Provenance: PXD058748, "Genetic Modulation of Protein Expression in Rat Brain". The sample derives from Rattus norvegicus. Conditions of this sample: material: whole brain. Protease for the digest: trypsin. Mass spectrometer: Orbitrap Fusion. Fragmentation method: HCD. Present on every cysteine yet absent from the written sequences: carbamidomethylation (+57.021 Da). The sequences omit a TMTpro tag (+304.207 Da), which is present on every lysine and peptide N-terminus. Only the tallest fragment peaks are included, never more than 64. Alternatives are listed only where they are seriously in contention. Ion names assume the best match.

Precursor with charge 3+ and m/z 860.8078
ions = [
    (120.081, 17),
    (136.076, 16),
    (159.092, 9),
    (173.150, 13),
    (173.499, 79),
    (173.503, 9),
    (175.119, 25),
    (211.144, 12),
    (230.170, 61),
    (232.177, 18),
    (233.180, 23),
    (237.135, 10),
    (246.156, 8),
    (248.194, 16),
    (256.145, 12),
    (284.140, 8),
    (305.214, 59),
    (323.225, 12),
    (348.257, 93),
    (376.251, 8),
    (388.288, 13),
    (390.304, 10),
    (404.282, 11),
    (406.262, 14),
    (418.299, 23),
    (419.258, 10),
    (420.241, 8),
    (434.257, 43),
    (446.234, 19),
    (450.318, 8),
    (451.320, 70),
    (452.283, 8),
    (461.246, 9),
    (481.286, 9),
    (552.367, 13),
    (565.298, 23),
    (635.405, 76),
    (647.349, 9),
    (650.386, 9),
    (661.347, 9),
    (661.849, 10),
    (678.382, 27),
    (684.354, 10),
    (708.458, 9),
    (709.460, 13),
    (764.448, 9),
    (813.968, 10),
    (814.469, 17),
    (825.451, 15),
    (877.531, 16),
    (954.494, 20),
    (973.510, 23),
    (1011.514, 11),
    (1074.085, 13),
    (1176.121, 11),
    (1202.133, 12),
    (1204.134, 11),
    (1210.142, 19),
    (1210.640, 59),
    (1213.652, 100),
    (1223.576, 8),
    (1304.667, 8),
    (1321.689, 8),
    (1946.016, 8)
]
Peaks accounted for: 451.320 is y1+ +K, 635.405 is y3+ +PS, 764.448 is y4+ +E, 877.531 is y5+ +L, 813.968 is y12++, 1074.085 is y16++, 434.257 is b1+ +E, 565.298 is b2+ +M, 678.382 is b3+ +L, 825.451 is b4+ +F, 954.494 is b5+ +E, 1011.514 is b6+ +G, 1321.689 is b9+ +GPR, 661.347 is b9++, 1946.016 is b14+, 973.510 is b14++, 1304.667 is b9-NH3+, 406.262 is a1+, 650.386 is a3+, 120.081 is immonium F, 159.092 is immonium W, 305.214 is intact tag, 661.849 is b9++ iso1, 814.469 is y12++ iso1
First choice: EMLFEGGPRPWVLEPSK 99%
PTMs: only the fixed ones; Error: -2.0 ppm; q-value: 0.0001; From protein: Nuclear pore membrane glycoprotein 210 (Nup210, P11654); Protein's organism: Rattus norvegicus; Precursor neutral mass: 2579.402 Da